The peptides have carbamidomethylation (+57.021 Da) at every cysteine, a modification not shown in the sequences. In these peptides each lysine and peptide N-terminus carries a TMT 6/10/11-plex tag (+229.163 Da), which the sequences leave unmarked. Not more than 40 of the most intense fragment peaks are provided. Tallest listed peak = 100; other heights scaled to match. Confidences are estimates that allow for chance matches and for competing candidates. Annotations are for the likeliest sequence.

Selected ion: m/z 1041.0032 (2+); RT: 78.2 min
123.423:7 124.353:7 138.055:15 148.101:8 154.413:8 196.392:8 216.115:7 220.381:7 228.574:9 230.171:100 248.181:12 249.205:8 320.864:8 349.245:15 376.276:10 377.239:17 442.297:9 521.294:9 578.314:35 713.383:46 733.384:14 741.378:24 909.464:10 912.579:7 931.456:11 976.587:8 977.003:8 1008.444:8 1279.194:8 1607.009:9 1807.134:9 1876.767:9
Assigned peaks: y1 +K 376.276, b1 +F 377.239, b3 +SG 521.294, b4 +G 578.314, b5 +Y 741.378, b7 +PA 909.464, y4-64 733.384, a1 349.245, a5 713.383, tag ion 230.171
Candidate: FSGGYPALM(+15.99)DCM(+15.99)NK
Probability correct: 90%
PTMs: oxidation on M9 and oxidation on M12 | Monoisotopic mass: 2079.9834 Da | Bond coverage: 6 of 13 | Source protein: Protein NipSnap homolog 1 (Nipsnap1, O55125) | Organism: Mus musculus | Neutral mass: 2079.992 Da

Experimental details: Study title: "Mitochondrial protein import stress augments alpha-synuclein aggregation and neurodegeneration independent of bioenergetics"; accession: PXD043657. The sample was taken from Mus musculus. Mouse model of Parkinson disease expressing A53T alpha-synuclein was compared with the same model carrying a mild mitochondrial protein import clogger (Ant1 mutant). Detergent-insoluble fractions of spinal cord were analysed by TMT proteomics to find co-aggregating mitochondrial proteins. Experimental condition: material: spinal cord, Triton X-100 insoluble fraction; extract: 0.5% Triton X-100 insoluble fraction. Digestion: trypsin. Analysis was carried out on Orbitrap Fusion Lumos.